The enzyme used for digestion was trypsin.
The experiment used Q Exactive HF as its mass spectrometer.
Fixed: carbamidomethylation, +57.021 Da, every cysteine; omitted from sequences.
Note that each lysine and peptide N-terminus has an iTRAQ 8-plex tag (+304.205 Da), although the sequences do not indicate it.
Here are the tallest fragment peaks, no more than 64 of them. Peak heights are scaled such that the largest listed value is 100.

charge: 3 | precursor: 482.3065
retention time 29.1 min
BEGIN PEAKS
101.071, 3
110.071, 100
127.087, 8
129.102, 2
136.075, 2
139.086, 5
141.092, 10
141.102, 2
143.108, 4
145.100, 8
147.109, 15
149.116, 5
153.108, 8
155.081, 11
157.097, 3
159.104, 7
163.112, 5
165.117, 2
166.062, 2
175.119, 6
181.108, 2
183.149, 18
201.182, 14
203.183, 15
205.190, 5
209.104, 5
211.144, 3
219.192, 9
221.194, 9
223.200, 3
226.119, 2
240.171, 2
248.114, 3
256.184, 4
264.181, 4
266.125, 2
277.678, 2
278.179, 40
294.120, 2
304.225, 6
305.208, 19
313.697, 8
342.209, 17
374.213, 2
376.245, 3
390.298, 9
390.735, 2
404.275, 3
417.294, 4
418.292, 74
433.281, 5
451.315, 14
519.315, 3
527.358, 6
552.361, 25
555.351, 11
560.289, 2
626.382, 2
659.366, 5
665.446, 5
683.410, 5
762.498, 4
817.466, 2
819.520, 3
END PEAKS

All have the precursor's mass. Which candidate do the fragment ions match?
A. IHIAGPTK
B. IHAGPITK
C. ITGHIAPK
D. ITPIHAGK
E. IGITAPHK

IHAGPITK, choice B. Matched b and y ions per candidate: 5 for A, 13 for B, 2 for C, 2 for D and 2 for E.

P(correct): 99%
Peak assignments: 110.071 immonium H, 418.292 b1, 278.179 b2 2+, 552.361 y2, 305.208 tag ion, 183.149 internal PI-CO, 342.209 b4 2+, 451.315 y1, 555.351 b2, 155.081 internal GP, 390.298 a1, 127.087 internal GP-CO, 313.697 b3 2+, 527.358 a2, 665.446 y3, 683.410 b4, 762.498 y4, 211.144 internal PI, 819.520 y5, 390.735 b5 2+, 626.382 b3, 226.119 internal AGP, 266.125 internal HAG